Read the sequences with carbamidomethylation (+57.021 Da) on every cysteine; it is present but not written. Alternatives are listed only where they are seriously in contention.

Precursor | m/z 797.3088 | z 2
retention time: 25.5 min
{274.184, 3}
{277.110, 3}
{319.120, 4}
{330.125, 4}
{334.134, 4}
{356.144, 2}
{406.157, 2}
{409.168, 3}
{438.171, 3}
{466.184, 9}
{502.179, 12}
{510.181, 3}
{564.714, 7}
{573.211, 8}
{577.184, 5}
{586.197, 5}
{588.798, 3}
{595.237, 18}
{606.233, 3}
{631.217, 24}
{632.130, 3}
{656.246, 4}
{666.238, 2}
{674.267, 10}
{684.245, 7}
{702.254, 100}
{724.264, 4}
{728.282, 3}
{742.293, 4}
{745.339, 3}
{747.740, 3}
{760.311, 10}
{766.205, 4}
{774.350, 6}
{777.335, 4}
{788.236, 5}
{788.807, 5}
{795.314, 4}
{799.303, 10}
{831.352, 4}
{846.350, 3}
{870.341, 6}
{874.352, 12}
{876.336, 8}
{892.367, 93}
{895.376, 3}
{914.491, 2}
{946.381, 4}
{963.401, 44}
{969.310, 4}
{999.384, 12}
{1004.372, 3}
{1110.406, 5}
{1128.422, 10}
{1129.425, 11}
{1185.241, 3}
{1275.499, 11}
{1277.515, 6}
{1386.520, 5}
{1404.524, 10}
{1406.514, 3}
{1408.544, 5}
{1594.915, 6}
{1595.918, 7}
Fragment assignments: 319.12 is y3 +EGN, 466.18 is y4 +F, 595.24 is y5 +E, 724.26 is y6 +E, 795.31 is y7 +A, 892.37 is y8 +P, 963.40 is y9 +A, 502.18 is b5, 631.22 is b6 +E, 702.25 is b7 +A, 799.30 is b8 +P, 870.34 is b9 +A, 999.38 is b10 +E, 1128.42 is b11 +E, 1275.50 is b12 +F, 1404.52 is b13 +E, 874.35 is y8-H2O, 946.38 is y9-NH3, 684.25 is b7-H2O, 1110.41 is b11-H2O, 1386.52 is b13-H2O, 788.81 is precursor-NH3(2+), 330.13 is int(EAE), 406.16 is int(EEF), 1129.43 is b11 iso1
Peptide candidates:
* EGDEAEAPAEEFEGN - near certain, 99%
Chemical formula: C65H92N16O31
Monoisotopic mass: 1592.6114 Da

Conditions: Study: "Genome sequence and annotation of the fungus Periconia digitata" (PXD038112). Origin (species): Periconia digitata. Recorded for this sample: strain: Y3 (CNCM I-4278); material: mycelium. The sample was digested using trypsin. Spectrometer: timsTOF Pro.